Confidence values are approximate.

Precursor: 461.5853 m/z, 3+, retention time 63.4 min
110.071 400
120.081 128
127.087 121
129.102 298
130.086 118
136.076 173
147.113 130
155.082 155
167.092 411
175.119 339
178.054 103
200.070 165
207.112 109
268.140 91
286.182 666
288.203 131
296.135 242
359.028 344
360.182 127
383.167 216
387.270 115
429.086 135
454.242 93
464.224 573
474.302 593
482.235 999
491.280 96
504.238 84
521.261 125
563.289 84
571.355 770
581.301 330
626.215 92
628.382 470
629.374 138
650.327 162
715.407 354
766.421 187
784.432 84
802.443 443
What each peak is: y_1 +R = 175.119, y_2 +L = 288.203, y_3 +V = 387.270, y_4 +S = 474.302, y_5 +P = 571.355, y_5 2+ = 286.182, y_6 +G = 628.382, y_7 +S = 715.407, y_8 +S = 802.443, b_2 +[Carbamidomethyl]-HT = 296.135, b_3 +S = 383.167, b_4 +V = 482.235, b_5 +V = 581.301, y_8-H2O = 784.432, b_4-H2O = 464.224, b_5-H2O = 563.289, b_6-H2O = 650.327, a_1 = 167.092, a_2 = 268.140, a_4 = 454.242, int. GP-CO = 127.087, int. GP = 155.082, imm. H = 110.071
First choice: [Carbamidomethyl]-HTSVVSSGPSVLR [0.55]; H[Carbamidomethyl]TSVVSSGPSVLR [0.20]; something unlisted [0.25]

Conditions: Derived from Mus musculus. Recorded for this sample: strain: Flp-In T-REx 293; material: cells; genotype: TBLR1 knockout; treatment: bait: wild-type TBLR1-mCherry. The digesting enzyme was trypsin. The technique used to fragment the peptides was HCD.